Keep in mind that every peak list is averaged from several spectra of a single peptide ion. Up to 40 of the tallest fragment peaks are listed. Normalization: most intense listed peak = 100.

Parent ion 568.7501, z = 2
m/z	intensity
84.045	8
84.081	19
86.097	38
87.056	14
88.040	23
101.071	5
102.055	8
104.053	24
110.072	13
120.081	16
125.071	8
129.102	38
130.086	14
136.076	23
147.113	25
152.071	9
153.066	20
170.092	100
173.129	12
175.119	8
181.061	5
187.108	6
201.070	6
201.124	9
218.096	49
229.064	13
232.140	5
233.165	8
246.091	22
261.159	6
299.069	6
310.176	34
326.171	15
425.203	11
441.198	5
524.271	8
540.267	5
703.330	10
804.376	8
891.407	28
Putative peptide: NMSTY[Oxidation]VDYK
Confidence: very strong
Modified residues: oxidation on Y5 | Elemental formula: C49H73N11O18S | Matched intensity: 53% | Backbone bonds with an ion: 7 of 8
Peak identities: {"a2": 218.096, "y1-H2O": 129.102, "y2": 310.176, "y7": 891.407, "y1": 147.113, "Imm-M": 104.053, "Imm-Y": 136.076, "Imm-D": 88.040, "b2": 246.091, "Imm-K-NH3": 84.081, "a1": 87.056, "y1-NH3": 130.086, "b2-NH3": 229.064, "y3": 425.203, "y5": 703.330, "y6": 804.376, "y4": 524.271}

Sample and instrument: Sample organism: Escherichia coli. Fragmentation technique: HCD.